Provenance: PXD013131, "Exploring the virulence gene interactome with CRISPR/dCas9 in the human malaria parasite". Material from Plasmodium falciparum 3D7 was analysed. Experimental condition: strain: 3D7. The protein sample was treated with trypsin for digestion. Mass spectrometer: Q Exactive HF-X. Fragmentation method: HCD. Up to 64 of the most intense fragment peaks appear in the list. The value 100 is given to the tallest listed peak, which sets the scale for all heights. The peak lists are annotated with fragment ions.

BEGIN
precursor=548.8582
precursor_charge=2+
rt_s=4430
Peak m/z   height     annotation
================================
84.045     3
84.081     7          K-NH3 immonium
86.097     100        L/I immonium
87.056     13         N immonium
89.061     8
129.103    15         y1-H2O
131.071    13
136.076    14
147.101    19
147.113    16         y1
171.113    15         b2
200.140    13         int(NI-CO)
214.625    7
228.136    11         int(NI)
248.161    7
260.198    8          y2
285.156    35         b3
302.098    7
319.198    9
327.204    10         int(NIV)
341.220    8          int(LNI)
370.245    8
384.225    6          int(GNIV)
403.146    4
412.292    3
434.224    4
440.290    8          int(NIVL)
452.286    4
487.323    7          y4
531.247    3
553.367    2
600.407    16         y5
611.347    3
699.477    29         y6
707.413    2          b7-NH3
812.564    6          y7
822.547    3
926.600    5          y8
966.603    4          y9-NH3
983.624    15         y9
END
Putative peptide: IGNIVLNILK, probability 0.99
Calculated monoisotopic mass: 1095.7016 Da
Error: +0.2 ppm
Explained intensity: 74%
Backbone bonds with an ion: 8 of 9
Source protein: Apoptosis-inducing factor, putative (PF3D7_0720400, Q8IBP8)